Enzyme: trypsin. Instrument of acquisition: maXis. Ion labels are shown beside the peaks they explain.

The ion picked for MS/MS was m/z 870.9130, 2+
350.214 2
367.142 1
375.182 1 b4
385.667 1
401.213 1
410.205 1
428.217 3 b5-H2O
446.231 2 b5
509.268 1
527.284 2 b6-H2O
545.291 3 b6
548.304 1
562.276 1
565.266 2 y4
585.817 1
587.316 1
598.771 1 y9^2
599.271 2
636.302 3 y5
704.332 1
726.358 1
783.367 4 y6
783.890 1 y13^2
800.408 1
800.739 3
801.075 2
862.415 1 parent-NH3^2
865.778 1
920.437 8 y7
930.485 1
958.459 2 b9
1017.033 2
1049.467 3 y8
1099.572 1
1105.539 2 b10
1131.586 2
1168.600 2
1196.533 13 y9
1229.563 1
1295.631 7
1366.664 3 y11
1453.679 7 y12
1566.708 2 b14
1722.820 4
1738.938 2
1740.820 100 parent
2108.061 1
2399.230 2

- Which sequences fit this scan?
  * SSLSAVFEHFAMMQR	very high, 99%

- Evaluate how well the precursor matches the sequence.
  Error in ppm: -0.5 (calculated m/z 870.9134).

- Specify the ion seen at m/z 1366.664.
  What appears at m/z 1366.664 is y11, namely the last 11 residues (AVFEHFAMMQR), charge 1+.

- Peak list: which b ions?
  b4, b5, b6, b9, b10 and b14.

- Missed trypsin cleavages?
  Count: 0.